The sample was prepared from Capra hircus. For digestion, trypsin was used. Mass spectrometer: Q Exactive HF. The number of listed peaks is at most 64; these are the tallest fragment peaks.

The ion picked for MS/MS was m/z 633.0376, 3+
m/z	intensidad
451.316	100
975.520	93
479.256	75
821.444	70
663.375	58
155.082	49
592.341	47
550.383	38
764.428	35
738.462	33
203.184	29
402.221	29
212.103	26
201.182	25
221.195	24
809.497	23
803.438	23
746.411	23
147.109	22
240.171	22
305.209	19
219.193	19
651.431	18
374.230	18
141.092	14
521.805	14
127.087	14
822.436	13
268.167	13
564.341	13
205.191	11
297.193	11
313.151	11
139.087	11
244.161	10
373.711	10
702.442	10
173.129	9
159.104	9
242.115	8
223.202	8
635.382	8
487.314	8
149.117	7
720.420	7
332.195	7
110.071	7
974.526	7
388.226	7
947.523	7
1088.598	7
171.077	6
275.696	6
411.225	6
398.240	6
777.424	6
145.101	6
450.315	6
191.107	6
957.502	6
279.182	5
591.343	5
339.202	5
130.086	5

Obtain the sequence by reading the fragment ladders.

Precursor m/z = 633.0376, charge = 3+, neutral mass = 1896.091 Da.

y ladder from the C-terminus, baseline water + proton = 19.018:
y1 451.316: +432.298 = K(+304.21)
y2 550.383: +99.067 = V
y3 651.431: +101.048 = T
y4 738.462: +87.031 = S
y5 809.497: +71.035 = A
Mass difference, last y ion to MH+: 1087.60 = an open gap

For the b series, read from the N-terminus and start from a proton (1.007):
b? 479.256: +478.249 = an open gap
b? 592.341: +113.085 = L/I
b? 663.375: +71.034 = A
b? 764.428: +101.053 = T
b? 821.444: +57.016 = G
b? 975.520: +154.076 = perhaps G + P (order unknown)
b? 1088.598: +113.078 = L/I

That gives [gap 478.249]LATG[gap 154.076]LASTVK(+304.21); these steps do not settle the rest. Any L could be I.

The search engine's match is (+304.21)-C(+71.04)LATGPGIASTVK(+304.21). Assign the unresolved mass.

478.249 = (+304.21)-C(+71.04) (calculated 478.252)
154.076 = PG (calculated 154.074)
Total: 1896.096 Da calculated, 1896.091 Da from the precursor.

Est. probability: 0.90
Ions assigned: 127.087: GP-CO internal | 155.082: GP internal | 212.103: GPG internal | 275.696: y2 2+ | 305.209: whole tag | 313.151: TGPG internal | 339.202: PGIA internal | 451.316: y1 | 479.256: b1 | 550.383: y2 | 564.341: a2 | 592.341: b2 | 635.382: a3 | 651.431: y3 | 663.375: b3 | 738.462: y4 | 746.411: b4-H2O | 764.428: b4 | 803.438: b5-H2O | 809.497: y5 | 821.444: b5 | 947.523: a7 | 957.502: b7-H2O | 975.520: b7 | 1088.598: b8